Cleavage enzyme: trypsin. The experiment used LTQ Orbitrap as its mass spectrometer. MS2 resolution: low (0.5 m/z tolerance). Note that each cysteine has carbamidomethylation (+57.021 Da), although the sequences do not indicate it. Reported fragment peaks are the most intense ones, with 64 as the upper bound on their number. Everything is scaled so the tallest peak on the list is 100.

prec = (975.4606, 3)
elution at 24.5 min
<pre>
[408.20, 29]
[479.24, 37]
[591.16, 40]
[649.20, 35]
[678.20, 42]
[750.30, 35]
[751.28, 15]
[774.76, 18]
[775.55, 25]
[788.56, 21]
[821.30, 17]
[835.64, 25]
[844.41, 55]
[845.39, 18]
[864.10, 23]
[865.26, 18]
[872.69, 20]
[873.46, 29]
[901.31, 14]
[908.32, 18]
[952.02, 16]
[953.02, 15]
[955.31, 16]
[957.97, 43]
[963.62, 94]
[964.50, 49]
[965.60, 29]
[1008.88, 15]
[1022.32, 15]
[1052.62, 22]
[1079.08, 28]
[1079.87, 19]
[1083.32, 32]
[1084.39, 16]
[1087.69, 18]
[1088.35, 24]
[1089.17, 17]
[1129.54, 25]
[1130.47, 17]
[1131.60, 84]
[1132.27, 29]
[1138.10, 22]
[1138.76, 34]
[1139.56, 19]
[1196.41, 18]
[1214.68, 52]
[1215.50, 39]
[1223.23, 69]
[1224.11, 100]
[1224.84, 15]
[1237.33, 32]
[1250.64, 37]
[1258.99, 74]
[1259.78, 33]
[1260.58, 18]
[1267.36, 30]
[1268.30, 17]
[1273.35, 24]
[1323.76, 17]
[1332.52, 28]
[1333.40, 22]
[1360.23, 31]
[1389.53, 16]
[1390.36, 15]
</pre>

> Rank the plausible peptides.
AREWMDQQGLDMLLGGTNSATGLAM(ox)NK
Assignment confidence: 0.99

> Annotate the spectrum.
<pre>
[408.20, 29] [y3]
[479.24, 37] [y4]
[591.16, 40] [?]
[649.20, 35] [y6]
[678.20, 42] [?]
[750.30, 35] [y7]
[751.28, 15] [y7 isotope]
[774.76, 18] [?]
[775.55, 25] [?]
[788.56, 21] [?]
[821.30, 17] [y8]
[835.64, 25] [?]
[844.41, 55] [b14^2]
[845.39, 18] [?]
[864.10, 23] [?]
[865.26, 18] [?]
[872.69, 20] [?]
[873.46, 29] [?]
[901.31, 14] [b16^2]
[908.32, 18] [y9]
[952.02, 16] [b17^2 or y26^3]
[953.02, 15] [?]
[955.31, 16] [?]
[957.97, 43] [?]
[963.62, 94] [?]
[964.50, 49] [?]
[965.60, 29] [?]
[1008.88, 15] [b18^2]
[1022.32, 15] [y10]
[1052.62, 22] [b19^2]
[1079.08, 28] [b20-H2O^2]
[1079.87, 19] [?]
[1083.32, 32] [?]
[1084.39, 16] [?]
[1087.69, 18] [?]
[1088.35, 24] [b20^2]
[1089.17, 17] [?]
[1129.54, 25] [b21-H2O^2]
[1130.47, 17] [?]
[1131.60, 84] [?]
[1132.27, 29] [?]
[1138.10, 22] [?]
[1138.76, 34] [b21^2]
[1139.56, 19] [?]
[1196.41, 18] [?]
[1214.68, 52] [b23-H2O^2]
[1215.50, 39] [?]
[1223.23, 69] [?]
[1224.11, 100] [?]
[1224.84, 15] [?]
[1237.33, 32] [y13]
[1250.64, 37] [?]
[1258.99, 74] [b24^2]
[1259.78, 33] [?]
[1260.58, 18] [?]
[1267.36, 30] [?]
[1268.30, 17] [?]
[1273.35, 24] [?]
[1323.76, 17] [b25-H2O^2]
[1332.52, 28] [b25^2]
[1333.40, 22] [?]
[1360.23, 31] [?]
[1389.53, 16] [b26^2]
[1390.36, 15] [?]
</pre>

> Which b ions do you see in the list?
b14, b16, b18, b19, b20, b21, b24, b25 and b26.

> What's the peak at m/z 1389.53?
For m/z 1389.53, the assignment is b26^2: the first 26 residues (AREWMDQQGLDMLLGGTNSATGLAMN), charge 2+.